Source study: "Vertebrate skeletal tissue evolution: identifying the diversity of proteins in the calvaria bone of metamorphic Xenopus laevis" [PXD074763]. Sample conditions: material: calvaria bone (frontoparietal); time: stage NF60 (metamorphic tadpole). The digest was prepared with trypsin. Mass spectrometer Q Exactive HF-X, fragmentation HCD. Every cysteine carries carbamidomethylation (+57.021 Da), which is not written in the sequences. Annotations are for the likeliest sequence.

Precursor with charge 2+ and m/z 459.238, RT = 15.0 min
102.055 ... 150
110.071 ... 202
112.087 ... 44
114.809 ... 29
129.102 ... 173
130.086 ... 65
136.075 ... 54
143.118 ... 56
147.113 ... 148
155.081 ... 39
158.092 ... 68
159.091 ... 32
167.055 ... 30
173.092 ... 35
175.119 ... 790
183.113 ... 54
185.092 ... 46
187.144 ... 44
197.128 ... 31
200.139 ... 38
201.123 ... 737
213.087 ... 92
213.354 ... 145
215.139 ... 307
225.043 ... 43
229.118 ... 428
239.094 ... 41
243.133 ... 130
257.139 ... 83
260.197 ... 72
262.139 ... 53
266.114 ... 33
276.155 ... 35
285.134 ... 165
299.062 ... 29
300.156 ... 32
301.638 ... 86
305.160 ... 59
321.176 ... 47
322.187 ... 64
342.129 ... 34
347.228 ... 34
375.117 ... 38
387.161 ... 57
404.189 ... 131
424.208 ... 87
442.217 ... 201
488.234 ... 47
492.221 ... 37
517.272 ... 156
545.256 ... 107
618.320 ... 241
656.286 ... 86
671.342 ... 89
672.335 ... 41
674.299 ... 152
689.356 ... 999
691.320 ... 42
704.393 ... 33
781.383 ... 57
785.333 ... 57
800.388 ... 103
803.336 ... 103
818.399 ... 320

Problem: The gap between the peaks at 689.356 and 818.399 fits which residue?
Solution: Observed 129.043, residue mass 129.043, matched to glutamate (E).

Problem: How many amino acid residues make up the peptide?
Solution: Peptide length = 8 residues.

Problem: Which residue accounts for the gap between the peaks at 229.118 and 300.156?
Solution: Observed difference: 71.038. Matching residue: alanine (A). Residue mass: 71.037.

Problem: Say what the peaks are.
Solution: 102.055 immonium E | 112.087 immonium R-17 | 155.081 int(AT-18) | 158.092 y1-17 | 173.092 int(AT) | 175.119 y1 | 187.144 int(TL-28) | 197.128 int(TL-18) | 201.123 a2 | 215.139 int(TL) | 229.118 b2 | 300.156 b3 | 387.161 y3-17 | 404.189 y3 | 517.272 y4 | 618.320 y5 | 671.342 y6-18 | 672.335 y6-17 | 689.356 y6 | 800.388 y7-18 | 818.399 y7

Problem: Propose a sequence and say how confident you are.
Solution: VEATLNDR 99%